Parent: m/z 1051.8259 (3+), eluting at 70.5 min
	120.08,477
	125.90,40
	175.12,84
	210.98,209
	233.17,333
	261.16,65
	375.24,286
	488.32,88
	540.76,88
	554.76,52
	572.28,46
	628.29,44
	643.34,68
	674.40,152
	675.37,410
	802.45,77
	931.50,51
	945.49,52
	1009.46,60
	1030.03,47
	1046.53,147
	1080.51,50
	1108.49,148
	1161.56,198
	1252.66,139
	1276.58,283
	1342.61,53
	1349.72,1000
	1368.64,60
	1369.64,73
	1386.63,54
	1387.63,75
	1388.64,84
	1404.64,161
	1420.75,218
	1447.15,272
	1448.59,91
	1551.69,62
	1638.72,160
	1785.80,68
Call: FLPDQDRPNEGVFSFQDDDEQWLSLR (99%)
PTMs: none; Elemental formula: C140H201N37O47; Bond coverage: 14 of 25; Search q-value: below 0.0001; From protein: Histidine--tRNA ligase (hisS, Q579Q8); Neutral mass: 3152.456 Da
Fragment annotation:
* 120.08 = imm. F
* 175.12 = y1
* 233.17 = a2
* 261.16 = b2
* 375.24 = y3
* 488.32 = y4
* 572.28 = y9-H2O++
* 674.40 = y5
* 802.45 = y6
* 931.50 = y7
* 1046.53 = y8
* 1161.56 = y9
* 1276.58 = y10
* 1368.64 = b12
* 1369.64 = b12 M+1
* 1386.63 = y11-H2O
* 1387.63 = y11-NH3
* 1388.64 = y11-NH3 M+1
* 1404.64 = y11
* 1447.15 = y24++
* 1551.69 = y12
* 1638.72 = y13
* 1785.80 = y14

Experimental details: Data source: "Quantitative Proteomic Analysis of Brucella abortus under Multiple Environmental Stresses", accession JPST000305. The sample was sourced from Brucella abortus. Conditions of this sample: strain: 104-M; material: cells. Peptides were generated by digestion with trypsin. Measurements were performed with Q Exactive as the instrument.